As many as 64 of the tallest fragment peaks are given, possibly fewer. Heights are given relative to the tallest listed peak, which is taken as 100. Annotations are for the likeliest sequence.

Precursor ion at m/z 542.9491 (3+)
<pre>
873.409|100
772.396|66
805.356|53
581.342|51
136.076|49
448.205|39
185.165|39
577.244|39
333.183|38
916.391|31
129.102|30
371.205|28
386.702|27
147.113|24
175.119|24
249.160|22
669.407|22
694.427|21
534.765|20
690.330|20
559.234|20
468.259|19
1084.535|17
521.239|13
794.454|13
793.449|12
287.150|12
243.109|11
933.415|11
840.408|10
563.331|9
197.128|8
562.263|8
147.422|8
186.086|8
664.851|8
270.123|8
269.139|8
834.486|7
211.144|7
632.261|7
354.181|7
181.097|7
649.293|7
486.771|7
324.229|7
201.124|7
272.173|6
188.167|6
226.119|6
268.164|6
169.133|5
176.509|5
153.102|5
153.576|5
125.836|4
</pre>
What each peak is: 129.102 is y1-H2O+, 147.113 is y1+, 226.119 is b2-NH3+, 324.229 is int(PLL), 333.183 is y3+, 354.181 is b3-NH3+, 371.205 is b3+, 448.205 is y4+, 468.259 is b4+, 559.234 is y5-H2O+, 563.331 is b5-H2O+, 577.244 is y5+, 581.342 is b5+, 690.330 is y6+, 694.427 is b6+, 805.356 is y7+, 916.391 is y8-NH3+, 933.415 is y8+
Best match: KNQPLLQDIEN(+0.98)GEK (prob. 0.99)
Modified residues: deamidation on N11 | Chemical formula: C69H115N19O26 | Monoisotopic mass: 1625.8261 Da | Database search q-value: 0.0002 | Measured neutral mass: 1625.825 Da

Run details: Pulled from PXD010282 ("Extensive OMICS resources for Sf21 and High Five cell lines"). Species listed for the study: Spodoptera frugiperda and Trichoplusia ni. The sample: strain: High Five; material: cells; extract: tryptic peptides, high pH reversed-phase prefractionated; method: MaxQuant Andromeda peak list, HCD FTMS. Protein digestion was performed with trypsin. These are deconvoluted peaks, so an ion of higher charge, the precursor included, can appear at its 1+ m/z.